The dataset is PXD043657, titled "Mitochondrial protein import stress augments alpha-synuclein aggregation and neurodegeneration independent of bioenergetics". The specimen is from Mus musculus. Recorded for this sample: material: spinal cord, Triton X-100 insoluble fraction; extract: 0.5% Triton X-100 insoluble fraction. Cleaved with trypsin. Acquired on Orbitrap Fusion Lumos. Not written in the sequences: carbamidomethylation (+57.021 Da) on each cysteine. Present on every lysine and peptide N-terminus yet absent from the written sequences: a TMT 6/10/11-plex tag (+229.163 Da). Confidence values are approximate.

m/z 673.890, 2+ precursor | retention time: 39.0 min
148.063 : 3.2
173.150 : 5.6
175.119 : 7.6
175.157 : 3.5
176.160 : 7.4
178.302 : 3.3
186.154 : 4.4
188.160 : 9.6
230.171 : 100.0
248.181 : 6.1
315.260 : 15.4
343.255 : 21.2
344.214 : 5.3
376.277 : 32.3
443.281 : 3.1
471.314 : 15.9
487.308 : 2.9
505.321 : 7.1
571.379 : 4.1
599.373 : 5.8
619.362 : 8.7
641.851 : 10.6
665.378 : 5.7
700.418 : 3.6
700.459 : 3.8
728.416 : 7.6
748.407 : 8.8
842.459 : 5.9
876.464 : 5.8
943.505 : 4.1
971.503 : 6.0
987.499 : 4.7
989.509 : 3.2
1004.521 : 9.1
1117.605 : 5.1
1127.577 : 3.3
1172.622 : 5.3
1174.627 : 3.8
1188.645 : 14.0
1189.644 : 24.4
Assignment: LQQENEK
Assignment confidence: 0.99
Molecular formula: C52[13C]8H101N13[15N]2O19
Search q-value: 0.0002
From protein: Leucine zipper transcription factor-like protein 1 (Lztfl1, Q9JHQ5)
Location: 157-163
Stretches of unproven order: none
Ions assigned: 230.17 (intact tag), 315.26 (a1), 343.26 (b1), 376.28 (y1), 471.31 (b2), 487.31 (y2-H2O), 505.32 (y2), 571.38 (a3), 599.37 (b3), 619.36 (y3), 665.38 (p-NH3^2+), 700.42 (a4), 728.42 (b4), 748.41 (y4), 842.46 (b5), 876.46 (y5), 943.51 (a6), 971.50 (b6), 987.50 (y6-NH3), 1004.52 (y6)